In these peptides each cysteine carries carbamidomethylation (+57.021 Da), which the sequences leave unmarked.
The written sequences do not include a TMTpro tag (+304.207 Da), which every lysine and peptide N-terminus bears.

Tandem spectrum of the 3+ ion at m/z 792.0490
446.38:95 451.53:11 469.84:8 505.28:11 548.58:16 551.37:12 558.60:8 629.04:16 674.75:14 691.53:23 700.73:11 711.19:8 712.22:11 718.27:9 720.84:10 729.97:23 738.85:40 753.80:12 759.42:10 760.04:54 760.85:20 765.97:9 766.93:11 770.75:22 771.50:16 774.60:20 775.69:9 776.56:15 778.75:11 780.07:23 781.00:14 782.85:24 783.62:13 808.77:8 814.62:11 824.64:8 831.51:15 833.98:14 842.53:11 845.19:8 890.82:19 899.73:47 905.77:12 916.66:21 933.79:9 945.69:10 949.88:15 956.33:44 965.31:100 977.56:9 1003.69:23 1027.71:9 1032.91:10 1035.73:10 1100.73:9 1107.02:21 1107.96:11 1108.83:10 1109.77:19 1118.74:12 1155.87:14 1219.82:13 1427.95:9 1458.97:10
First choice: TAFGTSSAQTDSPQGGMPSSR (confidence 99%)
PTMs: only the fixed ones | Chemical formula: C91[13C]7H157N27[15N]2O37S | Monoisotopic mass: 2373.1191 Da | Protein: Zinc finger protein 217 (ZNF217, O75362) | Position in protein: 242-262 | Taxon: Homo sapiens | Observed mass: 2373.125 Da | Order not fixed by the main ion series: T1-A2, F3-S6, S7-A8, P18-R21
Assigned peaks:
446.38 95 y4
451.53 11 n/a
469.84 8 n/a
505.28 11 n/a
548.58 16 n/a
551.37 12 n/a
558.60 8 n/a
629.04 16 b10^2
674.75 14 y13^2
691.53 23 y7
700.73 11 n/a
711.19 8 n/a
712.22 11 n/a
718.27 9 n/a
720.84 10 n/a
729.97 23 b12^2
738.85 40 n/a
753.80 12 y15^2
759.42 10 n/a
760.04 54 n/a
760.85 20 n/a
765.97 9 n/a
766.93 11 n/a
770.75 22 n/a
771.50 16 n/a
774.60 20 n/a
775.69 9 n/a
776.56 15 n/a
778.75 11 b13^2
780.07 23 n/a
781.00 14 n/a
782.85 24 n/a
783.62 13 n/a
808.77 8 n/a
814.62 11 n/a
824.64 8 n/a
831.51 15 n/a
833.98 14 n/a
842.53 11 b14^2
845.19 8 n/a
890.82 19 b16-H2O^2
899.73 47 b16^2
905.77 12 n/a
916.66 21 y9
933.79 9 n/a
945.69 10 n/a
949.88 15 y19^2
956.33 44 b17-H2O^2
965.31 100 b17^2
977.56 9 n/a
1003.69 23 y10
1027.71 9 b8
1032.91 10 n/a
1035.73 10 n/a
1100.73 9 n/a
1107.02 21 n/a
1107.96 11 n/a
1108.83 10 n/a
1109.77 19 n/a
1118.74 12 y11
1155.87 14 b9
1219.82 13 y12
1427.95 9 n/a
1458.97 10 b12

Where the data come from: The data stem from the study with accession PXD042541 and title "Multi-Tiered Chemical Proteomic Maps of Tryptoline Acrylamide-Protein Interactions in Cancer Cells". The analysed material came from Homo sapiens. Sample conditions: strain: Ramos; material: cells. The protein sample was treated with trypsin for digestion. Note that fragmentation was by CID. MS2 resolution: low (0.5 m/z tolerance).